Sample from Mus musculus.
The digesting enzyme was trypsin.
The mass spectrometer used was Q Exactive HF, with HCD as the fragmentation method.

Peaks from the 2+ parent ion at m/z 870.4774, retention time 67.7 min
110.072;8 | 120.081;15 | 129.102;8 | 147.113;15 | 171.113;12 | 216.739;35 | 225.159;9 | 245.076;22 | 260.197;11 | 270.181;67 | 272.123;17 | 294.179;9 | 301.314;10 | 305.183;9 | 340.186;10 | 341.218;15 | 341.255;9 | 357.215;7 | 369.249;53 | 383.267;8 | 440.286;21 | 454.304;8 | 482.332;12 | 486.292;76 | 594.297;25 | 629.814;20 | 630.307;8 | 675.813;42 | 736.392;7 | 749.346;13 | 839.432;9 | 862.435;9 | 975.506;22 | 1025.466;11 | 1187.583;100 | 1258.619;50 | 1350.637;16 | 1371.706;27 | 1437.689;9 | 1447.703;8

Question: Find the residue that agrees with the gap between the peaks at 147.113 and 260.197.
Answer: With a residue mass of 113.084, leucine or isoleucine (L/I) matches the gap of 113.084.

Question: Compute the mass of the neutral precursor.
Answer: Taking the proton mass 1.00728 off the m/z and then multiplying by 2 gives 1738.940 Da.

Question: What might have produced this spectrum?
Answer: GLVVIAPDTSPRGCNIK 99%

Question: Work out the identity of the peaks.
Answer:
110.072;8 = n/a | 120.081;15 = n/a | 129.102;8 = y1-H2O | 147.113;15 = y1 | 171.113;12 = b2 | 216.739;35 = n/a | 225.159;9 = n/a | 245.076;22 = n/a | 260.197;11 = y2 | 270.181;67 = b3 | 272.123;17 = n/a | 294.179;9 = n/a | 301.314;10 = n/a | 305.183;9 = n/a | 340.186;10 = n/a | 341.218;15 = n/a | 341.255;9 = a4 | 357.215;7 = y3-NH3 | 369.249;53 = b4 | 383.267;8 = int(VVIA) | 440.286;21 = n/a | 454.304;8 = n/a | 482.332;12 = b5 | 486.292;76 = n/a | 594.297;25 = y11^2+ | 629.814;20 = y12^2+ | 630.307;8 = n/a | 675.813;42 = n/a | 736.392;7 = n/a | 749.346;13 = n/a | 839.432;9 = n/a | 862.435;9 = n/a | 975.506;22 = y9 | 1025.466;11 = n/a | 1187.583;100 = y11 | 1258.619;50 = y12 | 1350.637;16 = n/a | 1371.706;27 = y13 | 1437.689;9 = n/a | 1447.703;8 = n/a